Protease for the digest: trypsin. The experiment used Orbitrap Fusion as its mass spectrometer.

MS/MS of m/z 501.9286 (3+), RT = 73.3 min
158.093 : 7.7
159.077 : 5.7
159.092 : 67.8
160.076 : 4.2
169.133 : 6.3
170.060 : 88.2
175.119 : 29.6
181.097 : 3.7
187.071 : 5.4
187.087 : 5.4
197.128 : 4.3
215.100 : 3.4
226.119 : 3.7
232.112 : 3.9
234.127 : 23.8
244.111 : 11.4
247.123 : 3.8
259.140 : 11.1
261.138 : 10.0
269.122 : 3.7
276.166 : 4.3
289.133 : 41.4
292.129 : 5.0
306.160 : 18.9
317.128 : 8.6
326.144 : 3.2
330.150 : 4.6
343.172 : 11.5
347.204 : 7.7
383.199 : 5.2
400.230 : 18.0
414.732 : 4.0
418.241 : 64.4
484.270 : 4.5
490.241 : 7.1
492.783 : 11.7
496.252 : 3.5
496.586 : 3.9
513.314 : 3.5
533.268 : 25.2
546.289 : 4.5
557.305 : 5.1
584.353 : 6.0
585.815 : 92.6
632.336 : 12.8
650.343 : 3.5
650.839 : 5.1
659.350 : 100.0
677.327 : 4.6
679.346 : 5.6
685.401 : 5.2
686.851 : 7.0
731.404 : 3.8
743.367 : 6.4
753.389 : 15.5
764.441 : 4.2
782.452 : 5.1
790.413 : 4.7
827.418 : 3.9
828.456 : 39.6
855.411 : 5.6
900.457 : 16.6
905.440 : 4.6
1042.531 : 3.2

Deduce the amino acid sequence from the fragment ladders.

The precursor is at m/z 501.9286, its charge is 3+, and its neutral mass is 1502.764 Da.

Take water plus a proton (19.018) as the start and read the y series from the C-terminus:
y1 175.119: +156.101 = R
y2 276.166: +101.047 = T
y3 347.204: +71.038 = A
y4 418.241: +71.037 = A
y5 533.268: +115.027 = D
y6 632.336: +99.068 = V
y7 731.404: +99.068 = V
y8 828.456: +97.052 = P
Final y -> MH+: 675.32 = residues left unassigned

Together the steps give [675.32]PVVDAATR, with each open stretch written as its mass.

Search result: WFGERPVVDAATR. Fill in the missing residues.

- WFGER: calculated 675.313, observed 675.32
Total: 1502.763 Da calculated, 1502.764 Da from the precursor.

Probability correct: 0.99
Interpreted peaks:
158.093 → y1-NH3
159.077 → internal GE-CO
159.092 → imm. W
169.133 → internal PV-CO
175.119 → y1
187.071 → internal GE
197.128 → internal PV
215.100 → internal VD
259.140 → y2-NH3
276.166 → y2
306.160 → a2
330.150 → b5-NH3++
343.172 → internal GER
347.204 → y3
400.230 → y4-H2O
414.732 → y8++
418.241 → y4
484.270 → y9-NH3++
490.241 → internal FGER
492.783 → y9++
496.252 → precursor-NH3+++
496.586 → precursor-NH3+++ isotope
533.268 → y5
557.305 → y10++
585.815 → y11++
632.336 → y6
650.343 → y12-H2O++
650.839 → y12-NH3++
659.350 → y12++
731.404 → y7
828.456 → y8
855.411 → b7-NH3